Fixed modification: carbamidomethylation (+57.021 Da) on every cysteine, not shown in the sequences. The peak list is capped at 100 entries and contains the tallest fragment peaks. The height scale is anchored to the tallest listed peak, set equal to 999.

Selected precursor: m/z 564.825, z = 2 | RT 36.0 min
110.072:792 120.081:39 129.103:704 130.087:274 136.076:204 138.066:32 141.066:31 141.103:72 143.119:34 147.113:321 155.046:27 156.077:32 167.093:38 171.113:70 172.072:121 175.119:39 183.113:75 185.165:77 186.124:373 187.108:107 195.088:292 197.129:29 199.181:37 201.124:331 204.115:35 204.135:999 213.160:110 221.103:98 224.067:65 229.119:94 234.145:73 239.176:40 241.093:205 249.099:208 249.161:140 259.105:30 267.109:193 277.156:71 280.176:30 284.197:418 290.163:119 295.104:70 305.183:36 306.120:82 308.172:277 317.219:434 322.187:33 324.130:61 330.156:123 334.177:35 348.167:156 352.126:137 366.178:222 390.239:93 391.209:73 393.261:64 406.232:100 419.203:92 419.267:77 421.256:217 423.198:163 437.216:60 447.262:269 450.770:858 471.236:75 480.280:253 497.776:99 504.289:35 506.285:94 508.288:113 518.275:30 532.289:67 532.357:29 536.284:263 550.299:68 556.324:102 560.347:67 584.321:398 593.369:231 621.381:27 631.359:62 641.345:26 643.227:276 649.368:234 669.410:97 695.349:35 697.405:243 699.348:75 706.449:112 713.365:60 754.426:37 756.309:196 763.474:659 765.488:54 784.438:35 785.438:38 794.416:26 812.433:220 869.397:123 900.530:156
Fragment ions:
- 110.072: imm H
- 129.103: y1-H2O
- 130.087: y1-NH3
- 136.076: imm Y
- 143.119: internal-GI-CO
- 147.113: y1
- 167.093: internal-HG-CO
- 171.113: internal-GI
- 186.124: y2-H2O
- 187.108: y2-NH3
- 195.088: internal-HG
- 201.124: a2
- 204.135: y2
- 229.119: b2
- 249.099: internal-EH-H2O
- 249.161: internal-IY-CO
- 267.109: internal-EH
- 277.156: internal-IY
- 284.197: internal-GII
- 306.120: internal-EHG-H2O
- 308.172: internal-HGI
- 317.219: y3
- 324.130: internal-EHG
- 334.177: internal-YIG
- 348.167: b3-H2O
- 366.178: b3
- 390.239: internal-IIY
- 421.256: internal-HGII
- 423.198: b4
- 437.216: internal-EHGI
- 447.262: internal-GIIY
- 450.770: y8++
- 480.280: y4
- 506.285: y9-H2O++
- 508.288: a5
- 518.275: b5-H2O
- 536.284: b5
- 593.369: y5
- 631.359: b6-H2O
- 649.368: b6
- 706.449: y6
- 763.474: y7
- 784.438: a7
- 794.416: b7-H2O
- 812.433: b7
- 900.530: y8
Best hit: VEHGIIYIGK
Chance of being right: 99%
Molecular formula: C53H85N13O14
Theoretical neutral mass: 1127.6339 Da
Cleavages seen: 8 of 9
Protein: Calcium uptake protein 2, mitochondrial (MICU2, Q8IYU8)
Stretches of unproven order: V1-E2

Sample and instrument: Origin (species): Homo sapiens. Spectra were acquired by HCD fragmentation.